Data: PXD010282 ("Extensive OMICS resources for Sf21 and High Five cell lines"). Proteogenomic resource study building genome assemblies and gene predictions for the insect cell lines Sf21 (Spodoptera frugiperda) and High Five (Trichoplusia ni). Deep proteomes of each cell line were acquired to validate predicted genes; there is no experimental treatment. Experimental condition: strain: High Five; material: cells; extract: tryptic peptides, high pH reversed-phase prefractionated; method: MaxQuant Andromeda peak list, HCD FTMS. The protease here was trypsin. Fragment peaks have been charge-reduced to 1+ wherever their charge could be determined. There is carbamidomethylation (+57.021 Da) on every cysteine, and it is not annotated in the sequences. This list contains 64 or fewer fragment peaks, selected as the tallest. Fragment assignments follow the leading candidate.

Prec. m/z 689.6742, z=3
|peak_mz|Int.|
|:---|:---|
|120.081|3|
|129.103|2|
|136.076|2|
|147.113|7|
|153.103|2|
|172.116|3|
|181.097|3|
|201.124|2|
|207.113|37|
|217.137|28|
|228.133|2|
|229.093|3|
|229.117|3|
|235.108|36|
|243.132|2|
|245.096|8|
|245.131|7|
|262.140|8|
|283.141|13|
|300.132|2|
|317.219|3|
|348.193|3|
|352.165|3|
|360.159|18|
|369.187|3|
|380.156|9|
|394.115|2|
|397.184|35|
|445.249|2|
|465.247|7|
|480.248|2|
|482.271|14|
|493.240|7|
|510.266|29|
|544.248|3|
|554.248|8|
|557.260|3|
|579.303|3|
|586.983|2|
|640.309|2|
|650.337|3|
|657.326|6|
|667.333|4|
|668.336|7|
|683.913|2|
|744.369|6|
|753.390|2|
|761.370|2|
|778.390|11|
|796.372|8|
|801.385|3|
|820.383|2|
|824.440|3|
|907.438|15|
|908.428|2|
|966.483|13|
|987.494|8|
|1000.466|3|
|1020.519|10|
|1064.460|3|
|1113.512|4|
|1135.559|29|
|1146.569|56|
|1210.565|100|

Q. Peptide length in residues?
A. Number of residues: 18.

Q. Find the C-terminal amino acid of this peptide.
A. Lysine, symbol K.

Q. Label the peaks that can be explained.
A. y1+ +K (147.113), y2+ +D (262.140), y4+ +YE (554.248), y5+ +I (667.333), y6+ +E (796.372), y8+ +GL (966.483), y9+ +M(+15.99) (1113.512), y9++ (557.260), y10+ +P (1210.565), b2+ +SF (235.108), b3+ +I (348.193), b4+ +P (445.249), b7+ +ANN (744.369), y1-H2O+ (129.103), y10-CH4SO+ (1146.569), a2+ (207.113), PAN internal (283.141), ANN internal (300.132), PANN internal (397.184), PANNI internal (510.266), PM(+15.99)GLE internal (544.248), PM(+15.99)GLEI internal (657.326), imm. F (120.081), imm. Y (136.076)

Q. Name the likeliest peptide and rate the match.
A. SFIPANNIPM(+15.99)GLEIYEDK (99%)

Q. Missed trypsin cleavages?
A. Zero.

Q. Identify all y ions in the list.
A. y1, y2, y4, y5, y6, y8, y9 and y10.

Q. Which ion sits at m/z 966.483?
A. m/z 966.483 is identified as y8+, representing the last 8 residues (GLEIYEDK), charge 1+.

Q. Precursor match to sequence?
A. Calculated m/z 689.6750 implies an error of -1.1 ppm.